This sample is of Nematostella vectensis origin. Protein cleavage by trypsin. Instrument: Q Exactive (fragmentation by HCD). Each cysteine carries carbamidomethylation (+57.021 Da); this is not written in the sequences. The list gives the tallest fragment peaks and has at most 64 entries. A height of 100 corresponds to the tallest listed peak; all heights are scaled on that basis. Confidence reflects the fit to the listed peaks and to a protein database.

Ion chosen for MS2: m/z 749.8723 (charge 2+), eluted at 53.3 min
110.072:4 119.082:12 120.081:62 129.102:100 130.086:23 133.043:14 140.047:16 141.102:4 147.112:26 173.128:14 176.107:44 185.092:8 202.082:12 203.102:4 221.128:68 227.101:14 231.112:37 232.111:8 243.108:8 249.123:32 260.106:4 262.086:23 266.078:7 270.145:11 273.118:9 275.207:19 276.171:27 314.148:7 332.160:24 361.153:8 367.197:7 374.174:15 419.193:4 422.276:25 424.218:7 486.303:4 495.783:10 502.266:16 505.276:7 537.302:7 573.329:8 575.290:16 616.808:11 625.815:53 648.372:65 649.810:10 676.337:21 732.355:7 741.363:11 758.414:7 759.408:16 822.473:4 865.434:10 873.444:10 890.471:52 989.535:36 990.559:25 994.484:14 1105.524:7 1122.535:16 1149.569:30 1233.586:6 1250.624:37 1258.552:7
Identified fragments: 147.112 -> y1 +K; 275.207 -> y2 +K; 422.276 -> y3 +F; 648.372 -> y5 +PE; 890.471 -> y7 +NQ; 989.535 -> y8 +V; 1149.569 -> y9 +C; 575.290 -> y9(2+); 1250.624 -> y10 +T; 625.815 -> y10(2+); 676.337 -> y11(2+) +T; 249.123 -> b2 +FT; 129.102 -> y1-18; 130.086 -> y1-17; 758.414 -> y6-18; 759.408 -> y6-17; 873.444 -> y7-17; 1233.586 -> y10-17; 616.808 -> y10-18(2+); 231.112 -> b2-18; 332.160 -> b3-18; 221.128 -> a2; 741.363 -> precursor-17(2+); 185.092 -> int. TT-18; 203.102 -> int. TT; 227.101 -> int. PE; 232.111 -> int. CV-28; 243.108 -> int. NQ; 260.106 -> int. CV; 262.086 -> int. TC; 276.171 -> int. FK; 361.153 -> int. TCV; 502.266 -> int. PEFK; 120.081 -> imm. F; 133.043 -> imm. C(cam)
Candidate sequences:
1. FTTCVNQPEFKK - 99%
Formula: C67H103N17O20S; Calculated monoisotopic mass: 1497.7286 Da; Error: +1.0 ppm; Cleavages seen: 9 of 11; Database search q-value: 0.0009; Protein: Elongation factor 1-gamma (NEMVEDRAFT_v1g178546, A7RIW1); Species: Nematostella vectensis; Observed mass: 1497.730 Da; Specificity: one end was not made by the enzyme; Order not shown by the fragments: N6-Q7, P8-E9